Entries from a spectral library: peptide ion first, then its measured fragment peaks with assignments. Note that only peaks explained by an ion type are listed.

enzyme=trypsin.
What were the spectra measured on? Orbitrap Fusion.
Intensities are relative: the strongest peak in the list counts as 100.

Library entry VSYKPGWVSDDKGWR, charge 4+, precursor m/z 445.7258
```
651.815 100 <y11++>
863.399 44 <y7+>
418.220 24 <y3+>
560.942 23 <y14+++>
715.862 19 <y12++>
331.174 19 <y5++>
962.466 18 <y8+>
341.160 17 <int. PGW>
546.314 16 <y4+>
603.288 13 <y10++>
432.204 11 <y7++>
159.091 10 <immonium W>
661.340 10 <y5+>
776.368 10 <y6+>
574.777 9 <y9++>
159.112 9 <a2+>
477.578 8 <y12+++>
440.229 7 <int. PGWV>
292.165 6 <int. YK>
1205.564 6 <y10+>
187.107 6 <b2+>
481.739 6 <y8++>
273.661 6 <y4++>
642.288 5 <int. PGWVSD>
642.810 5 <y11-H2O++>
175.119 5 <y1+>
469.255 4 <int. KPGW>
818.419 4 <b7+>
244.108 3 <int. GW>
1148.543 3 <y9+>
```
Confidence: confident